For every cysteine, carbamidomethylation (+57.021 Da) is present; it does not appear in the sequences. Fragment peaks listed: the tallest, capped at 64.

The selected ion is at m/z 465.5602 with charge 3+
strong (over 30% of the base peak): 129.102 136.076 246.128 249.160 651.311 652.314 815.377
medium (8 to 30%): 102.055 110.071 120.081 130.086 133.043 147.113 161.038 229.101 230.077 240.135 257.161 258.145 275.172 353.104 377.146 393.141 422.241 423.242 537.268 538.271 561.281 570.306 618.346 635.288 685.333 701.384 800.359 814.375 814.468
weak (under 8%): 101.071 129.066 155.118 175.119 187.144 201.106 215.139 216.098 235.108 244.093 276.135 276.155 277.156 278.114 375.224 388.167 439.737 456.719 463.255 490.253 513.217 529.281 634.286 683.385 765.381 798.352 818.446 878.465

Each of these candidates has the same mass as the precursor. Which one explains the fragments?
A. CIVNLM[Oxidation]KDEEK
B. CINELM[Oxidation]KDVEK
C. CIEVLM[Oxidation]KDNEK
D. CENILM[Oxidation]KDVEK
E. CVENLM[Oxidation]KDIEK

Choice B (CINELM[Oxidation]KDVEK).

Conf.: 99%
Ions assigned: 147.113 -> y1 +K; 276.155 -> y2 +E; 375.224 -> y3 +V; 490.253 -> y4 +D; 618.346 -> y5 +K; 765.381 -> y6 +M[Oxidation]; 878.465 -> y7 +L; 439.737 -> y7(2+); 561.281 -> y9(2+) +NE; 388.167 -> b3 +CIN; 129.102 -> y1-18; 130.086 -> y1-17; 258.145 -> y2-18; 701.384 -> y6-64; 814.468 -> y7-64; 529.281 -> y9-64(2+); 133.043 -> a1; 246.128 -> a2; 102.055 -> imm(E)